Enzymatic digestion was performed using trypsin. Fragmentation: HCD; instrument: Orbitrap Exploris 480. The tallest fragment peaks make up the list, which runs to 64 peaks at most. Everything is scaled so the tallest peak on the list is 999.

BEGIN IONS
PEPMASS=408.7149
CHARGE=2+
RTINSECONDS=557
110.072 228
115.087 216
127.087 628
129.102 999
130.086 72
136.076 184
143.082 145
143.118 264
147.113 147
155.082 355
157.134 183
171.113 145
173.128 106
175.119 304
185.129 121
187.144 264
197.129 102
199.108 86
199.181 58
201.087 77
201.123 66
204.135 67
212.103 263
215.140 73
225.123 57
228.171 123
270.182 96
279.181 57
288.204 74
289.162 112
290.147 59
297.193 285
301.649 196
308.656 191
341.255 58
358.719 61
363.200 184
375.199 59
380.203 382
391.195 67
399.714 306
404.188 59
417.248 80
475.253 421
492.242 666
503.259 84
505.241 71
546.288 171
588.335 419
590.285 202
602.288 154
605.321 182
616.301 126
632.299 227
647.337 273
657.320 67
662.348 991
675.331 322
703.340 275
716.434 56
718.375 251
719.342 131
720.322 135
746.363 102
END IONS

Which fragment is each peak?
127.09 = a2, 155.08 = b2, 175.12 = y1, 212.10 = b3, 363.20 = y3, 380.20 = y7++, 399.71 = precursor-H2O++, 492.24 = y4, 605.32 = y5, 662.35 = y6

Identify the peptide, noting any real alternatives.
GPGIESTR
Chance of being right: 99%

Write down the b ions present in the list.
b2 and b3.

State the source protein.
Alpha-protein kinase 3 (Alpk3, Q924C5), residues 378 to 385.

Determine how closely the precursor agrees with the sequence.
The deviation from the calculated m/z of 408.7141 is +1.9 ppm.